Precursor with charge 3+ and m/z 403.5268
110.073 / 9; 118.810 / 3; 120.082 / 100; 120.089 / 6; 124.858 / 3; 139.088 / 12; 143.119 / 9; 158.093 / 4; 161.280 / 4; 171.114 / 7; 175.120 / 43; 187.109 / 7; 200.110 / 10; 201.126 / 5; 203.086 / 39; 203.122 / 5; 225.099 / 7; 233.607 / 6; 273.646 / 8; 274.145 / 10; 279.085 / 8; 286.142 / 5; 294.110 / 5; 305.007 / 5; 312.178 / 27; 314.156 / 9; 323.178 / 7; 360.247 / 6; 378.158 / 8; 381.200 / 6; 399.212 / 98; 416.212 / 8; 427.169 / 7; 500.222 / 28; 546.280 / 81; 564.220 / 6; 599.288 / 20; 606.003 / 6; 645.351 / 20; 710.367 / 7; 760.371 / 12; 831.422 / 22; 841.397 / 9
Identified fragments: y1+ +R = 175.120, y2+ +H = 312.178, y3+ +S = 399.212, y3++ = 200.110, y4+ +F = 546.280, y4++ = 273.646, y5+ +V = 645.351, y5++ = 323.178, y6+ +D = 760.371, y7+ +A = 831.422, y7++ = 416.212, b2+ +M(+15.99)M = 279.085, b3+ +V = 378.158, b5+ +AD = 564.220, y1-NH3+ = 158.093, y3-H2O+ = 381.200, b3-CH4SO+ = 314.156, b5-CH4SO+ = 500.222, b6-CH4SO+ = 599.288, int. VA-CO = 143.119, int. VA = 171.114, int. SH = 225.099, int. VAD = 286.142, imm H = 110.073, imm F = 120.082
Best hit: M(+15.99)MVADVFSHR
Match probability: 75%
Other contenders: MM(+15.99)VADVFSHR (20%)
Positional isomers that this scan does not fully resolve.
Taxon: Homo sapiens; Observed mass: 1207.559 Da

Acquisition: Organism: Homo sapiens. Digestion: trypsin. Method used for fragmentation: HCD.